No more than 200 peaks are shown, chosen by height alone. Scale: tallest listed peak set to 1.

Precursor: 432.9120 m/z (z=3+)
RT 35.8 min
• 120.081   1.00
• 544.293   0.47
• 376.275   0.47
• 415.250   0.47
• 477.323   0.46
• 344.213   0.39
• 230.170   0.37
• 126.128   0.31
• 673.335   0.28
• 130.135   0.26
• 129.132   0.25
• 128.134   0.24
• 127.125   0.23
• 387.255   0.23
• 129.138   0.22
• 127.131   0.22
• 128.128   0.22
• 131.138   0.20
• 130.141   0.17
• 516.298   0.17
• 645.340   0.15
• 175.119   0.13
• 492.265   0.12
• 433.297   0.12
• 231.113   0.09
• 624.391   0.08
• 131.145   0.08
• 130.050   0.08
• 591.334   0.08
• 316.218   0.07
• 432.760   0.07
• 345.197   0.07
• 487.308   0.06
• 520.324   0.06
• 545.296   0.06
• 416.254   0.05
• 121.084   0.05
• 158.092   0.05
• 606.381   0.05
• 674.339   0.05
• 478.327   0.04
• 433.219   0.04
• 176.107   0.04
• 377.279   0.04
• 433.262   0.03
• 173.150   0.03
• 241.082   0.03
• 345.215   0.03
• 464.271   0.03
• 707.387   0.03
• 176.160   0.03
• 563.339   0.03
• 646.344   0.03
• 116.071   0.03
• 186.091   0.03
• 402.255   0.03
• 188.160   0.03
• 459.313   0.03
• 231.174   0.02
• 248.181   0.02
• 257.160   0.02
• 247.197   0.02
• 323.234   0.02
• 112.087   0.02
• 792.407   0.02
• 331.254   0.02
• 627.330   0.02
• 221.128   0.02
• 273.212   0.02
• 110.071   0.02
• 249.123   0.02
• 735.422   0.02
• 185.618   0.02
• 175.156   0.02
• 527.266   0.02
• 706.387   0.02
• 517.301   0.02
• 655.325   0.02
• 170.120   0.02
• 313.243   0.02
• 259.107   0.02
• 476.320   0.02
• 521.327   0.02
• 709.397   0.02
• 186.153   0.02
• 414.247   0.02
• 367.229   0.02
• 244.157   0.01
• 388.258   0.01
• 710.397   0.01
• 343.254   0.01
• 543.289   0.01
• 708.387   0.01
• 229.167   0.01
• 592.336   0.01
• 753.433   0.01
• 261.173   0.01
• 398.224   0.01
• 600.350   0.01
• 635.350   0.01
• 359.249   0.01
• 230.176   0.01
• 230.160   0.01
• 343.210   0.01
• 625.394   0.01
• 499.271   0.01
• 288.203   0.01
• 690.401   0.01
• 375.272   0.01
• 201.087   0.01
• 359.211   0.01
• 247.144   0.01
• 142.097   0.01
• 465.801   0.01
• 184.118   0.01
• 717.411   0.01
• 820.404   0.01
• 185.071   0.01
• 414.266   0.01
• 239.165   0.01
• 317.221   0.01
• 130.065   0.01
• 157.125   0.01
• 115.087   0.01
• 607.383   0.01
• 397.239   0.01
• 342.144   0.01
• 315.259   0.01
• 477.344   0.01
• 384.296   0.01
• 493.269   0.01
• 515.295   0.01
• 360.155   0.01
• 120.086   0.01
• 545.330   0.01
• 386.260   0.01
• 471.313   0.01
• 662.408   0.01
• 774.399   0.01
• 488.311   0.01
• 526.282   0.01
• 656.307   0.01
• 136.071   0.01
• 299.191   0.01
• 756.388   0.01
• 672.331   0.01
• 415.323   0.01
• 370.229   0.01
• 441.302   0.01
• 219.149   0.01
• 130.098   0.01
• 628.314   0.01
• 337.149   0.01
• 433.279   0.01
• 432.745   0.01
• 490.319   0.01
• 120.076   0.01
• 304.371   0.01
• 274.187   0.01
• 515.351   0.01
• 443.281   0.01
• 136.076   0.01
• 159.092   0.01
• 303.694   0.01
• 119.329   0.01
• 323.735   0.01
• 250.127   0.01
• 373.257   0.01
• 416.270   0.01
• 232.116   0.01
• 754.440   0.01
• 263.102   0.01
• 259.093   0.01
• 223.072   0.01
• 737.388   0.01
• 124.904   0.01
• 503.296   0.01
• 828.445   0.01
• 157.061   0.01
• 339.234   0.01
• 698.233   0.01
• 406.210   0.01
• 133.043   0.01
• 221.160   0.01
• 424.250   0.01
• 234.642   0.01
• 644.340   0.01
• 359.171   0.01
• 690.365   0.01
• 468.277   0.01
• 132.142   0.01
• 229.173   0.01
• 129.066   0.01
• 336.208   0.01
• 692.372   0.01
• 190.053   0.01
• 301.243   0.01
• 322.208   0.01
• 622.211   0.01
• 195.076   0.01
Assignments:
imm(F) 120.081
b3 544.293
y1 376.275
b2 415.250
y2 477.323
b1 344.213
whole tag 230.170
reporter 126.128
b4 673.335
reporter 130.135
reporter 129.132
reporter 128.134
reporter 127.125
a2 387.255
reporter 129.138
reporter 127.131
reporter 128.128
reporter 131.138
reporter 130.141
a3 516.298
a4 645.340
FT-H2O internal 231.113
y3 624.391
reporter 131.145
a1 316.218
b3 13C 545.296
b2 13C 416.254
imm(F) 13C 121.084
y3-H2O 606.381
b4 13C 674.339
y2 13C 478.327
y1 13C 377.279
EE-H2O internal 241.082
b1 13C 345.215
a4 13C 646.344
y2-H2O 459.313
whole tag 13C 231.174
a5 792.407
FT-CO internal 221.128
FT internal 249.123
y4-H2O 735.422
b3-NH3 527.266
a3 13C 517.301
b4-H2O 655.325
a2 13C 388.258
y4 753.433
b2-NH3 398.224
y1-NH3 359.249
y2-H2O²⁺ 230.160
y3 13C 625.394
AE internal 201.087
b5 820.404
y2²⁺ 239.165
a1 13C 317.221
y3-H2O 13C 607.383
b2-H2O 397.239
b3-H2O 526.282
b4-NH3 656.307
y3-H2O²⁺ 303.694
FT internal 13C 250.127
FT-H2O internal 13C 232.116
y4 13C 754.440
EE internal 259.093
reporter 13C 132.142
Top candidate: (+229.16)-NAEEFTK(+229.16)
Chance of being right: 99%
Modifications: a TMT 6/10/11-plex tag on the N-terminus and a TMT 6/10/11-plex tag on K7 | Chemical formula: C52[13C]8H95N11[15N]2O18 | Bond coverage: 6 of 6 | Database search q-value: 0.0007 | Observed mass: 1295.714 Da | Order taken from the database: none

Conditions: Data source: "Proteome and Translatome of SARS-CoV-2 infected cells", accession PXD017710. The material is from Homo sapiens. Recorded for this sample: run type: fraction series; material: cells; fraction: 3. The enzyme used for digestion was trypsin. Spectra were recorded on Q Exactive HF using HCD fragmentation.